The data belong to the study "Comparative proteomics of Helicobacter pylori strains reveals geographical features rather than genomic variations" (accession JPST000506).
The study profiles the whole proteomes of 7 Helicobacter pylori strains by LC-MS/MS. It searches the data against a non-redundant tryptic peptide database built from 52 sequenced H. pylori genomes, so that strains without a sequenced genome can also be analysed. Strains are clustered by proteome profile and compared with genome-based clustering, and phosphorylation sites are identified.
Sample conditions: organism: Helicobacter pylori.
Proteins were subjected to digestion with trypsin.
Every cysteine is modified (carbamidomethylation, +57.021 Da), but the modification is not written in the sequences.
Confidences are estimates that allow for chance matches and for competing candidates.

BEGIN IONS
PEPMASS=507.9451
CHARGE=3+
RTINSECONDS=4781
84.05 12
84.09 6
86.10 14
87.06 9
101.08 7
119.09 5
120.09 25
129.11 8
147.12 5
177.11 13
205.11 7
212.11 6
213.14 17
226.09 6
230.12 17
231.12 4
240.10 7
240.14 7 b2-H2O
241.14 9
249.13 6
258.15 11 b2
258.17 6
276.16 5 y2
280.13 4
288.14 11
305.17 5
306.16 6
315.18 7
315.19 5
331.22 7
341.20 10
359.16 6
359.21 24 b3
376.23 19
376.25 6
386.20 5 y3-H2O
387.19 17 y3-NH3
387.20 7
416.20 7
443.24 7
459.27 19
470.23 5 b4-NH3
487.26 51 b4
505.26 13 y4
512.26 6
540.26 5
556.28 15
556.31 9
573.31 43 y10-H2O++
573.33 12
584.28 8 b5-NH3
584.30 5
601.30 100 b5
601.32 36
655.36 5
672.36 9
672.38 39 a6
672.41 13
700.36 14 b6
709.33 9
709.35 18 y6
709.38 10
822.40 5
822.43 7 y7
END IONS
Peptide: RTTQNVLGFTQEK, confident, 99%
Mods: none
Precursor mass error: +12.3 ppm
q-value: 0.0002
From protein: ATP-dependent Clp protease ATP-binding subunit ClpX (clpX, O25926)
Protein positions: 291-303
Residues the ladder does not order: R1-T2, G8-F9, T10-Q11, E12-K13